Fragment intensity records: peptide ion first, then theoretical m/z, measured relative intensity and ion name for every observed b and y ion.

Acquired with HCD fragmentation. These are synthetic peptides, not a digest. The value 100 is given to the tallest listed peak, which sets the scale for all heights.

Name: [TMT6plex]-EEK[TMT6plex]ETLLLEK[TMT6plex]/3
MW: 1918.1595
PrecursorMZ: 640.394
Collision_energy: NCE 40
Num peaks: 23
359.213 35 b1
376.276 92 y1
423.260 14 b3(2+)
487.782 55 b4(2+)
488.255 31 b2
505.318 70 y2
538.305 100 b5(2+)
594.847 97 b6(2+)
618.402 75 y3
651.389 72 b7(2+)
707.932 22 b8(2+)
716.463 10 y8(2+)
731.486 44 y4
772.453 16 b9(2+)
780.984 12 y9(2+)
844.570 17 y5
845.513 17 b3
945.618 16 y6
974.556 8 b4
1074.661 9 y7
1188.688 13 b6
1301.772 10 b7
1414.856 3 b8

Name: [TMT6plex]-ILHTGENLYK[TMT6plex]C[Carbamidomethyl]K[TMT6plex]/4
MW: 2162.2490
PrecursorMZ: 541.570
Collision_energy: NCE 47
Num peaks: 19
297.202 17 b3(2+)
343.254 78 b1
347.726 8 b4(2+)
376.237 4 b5(2+)
376.276 24 y1
440.758 6 b6(2+)
447.286 10 y3(2+)
456.338 100 b2
497.780 5 b7(2+)
528.817 16 y4(2+)
536.306 34 y2
585.359 7 y5(2+)
593.397 10 b3
642.381 5 y6(2+)
706.902 2 y7(2+)
735.413 7 y8(2+)
785.937 2 y9(2+)
880.509 2 b6
893.564 2 y3

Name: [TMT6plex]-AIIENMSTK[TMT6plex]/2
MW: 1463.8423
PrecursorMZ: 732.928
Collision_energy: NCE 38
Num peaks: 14
301.207 53 b1
376.276 100 y1
414.291 41 b2
477.323 13 y2
527.375 19 b3
564.355 11 y3
656.418 24 b4
695.396 17 y4
770.461 13 b5
809.439 14 y5
938.481 17 y6
988.534 10 b7
1051.566 14 y7
1089.581 7 b8

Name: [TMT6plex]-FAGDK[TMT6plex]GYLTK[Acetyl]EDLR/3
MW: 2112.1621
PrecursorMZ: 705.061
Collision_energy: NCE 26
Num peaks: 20
175.119 6 y1
288.203 94 y2
377.239 3 b1
403.230 3 y3
448.276 2 b2
489.295 3 b5(2+)
517.805 2 b6(2+)
599.337 5 b7(2+)
620.324 15 b4
655.879 7 b8(2+)
706.403 6 b9(2+)
747.430 26 y10(2+)
791.456 3 b10(2+)
833.454 2 y12(2+)
855.977 6 b11(2+)
868.973 5 y13(2+)
913.490 100 b12(2+)
916.510 1 y7
970.032 4 b13(2+)
1136.595 1 y9

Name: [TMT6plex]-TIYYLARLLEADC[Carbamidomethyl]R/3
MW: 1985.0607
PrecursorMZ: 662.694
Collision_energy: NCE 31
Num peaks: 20
175.119 3 y1
331.218 2 b1
335.150 60 y2
444.302 2 b2
521.214 3 y4
555.829 4 b7(2+)
607.365 3 b3
650.256 2 y5
668.913 2 b9(2+)
733.434 7 b10(2+)
763.340 3 y6
768.953 2 b11(2+)
770.429 3 b4
771.890 1 y12(2+)
826.466 100 b12(2+)
828.432 2 y13(2+)
876.424 3 y7
883.513 2 b5
906.482 3 b13(2+)
954.550 1 b6

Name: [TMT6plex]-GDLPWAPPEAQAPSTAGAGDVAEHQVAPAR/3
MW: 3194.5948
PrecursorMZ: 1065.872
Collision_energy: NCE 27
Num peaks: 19
343.209 11 y3
402.219 11 b2
414.246 11 y4
515.303 11 b3
539.294 5 y10(2+)
778.432 5 y7
798.435 11 b5
867.432 58 y18(2+)
869.472 100 b6
902.950 16 y19(2+)
907.474 5 y8
978.512 11 y9
1164.072 37 y24(2+)
1192.620 11 b9
1249.628 5 y12
1377.687 11 y14
1391.716 5 b11
1462.753 11 b12
1733.857 11 y18

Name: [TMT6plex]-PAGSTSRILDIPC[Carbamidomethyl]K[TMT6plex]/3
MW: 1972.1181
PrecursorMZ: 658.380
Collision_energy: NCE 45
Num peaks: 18
317.183 5 y3(2+)
376.276 64 y1
398.260 15 b2
443.751 18 b7(2+)
455.282 16 b3
500.293 5 b8(2+)
536.306 34 y2
542.314 21 b4
556.835 5 b9(2+)
614.348 45 b10(2+)
633.359 100 y3
643.361 21 b5
730.393 14 b6
746.443 27 y4
799.432 3 b13(2+)
861.470 5 y5
974.554 11 y6
1227.689 15 b10

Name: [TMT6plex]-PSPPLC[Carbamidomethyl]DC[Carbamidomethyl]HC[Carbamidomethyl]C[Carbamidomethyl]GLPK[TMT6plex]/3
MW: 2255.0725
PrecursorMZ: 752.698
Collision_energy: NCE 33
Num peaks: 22
376.276 17 y1
414.255 23 b2
473.328 100 y2
550.781 13 y7(2+)
586.413 3 y3
630.796 18 y8(2+)
643.434 18 y4
647.299 9 b9(2+)
688.310 2 y9(2+)
721.445 15 b5
727.315 14 b10(2+)
768.325 2 y10(2+)
803.465 25 y5
807.330 10 b11(2+)
835.841 21 b12(2+)
881.475 5 b6
892.383 15 b13(2+)
921.920 18 y13(2+)
963.495 21 y6
996.502 22 b7
1156.533 11 b8
1293.592 3 b9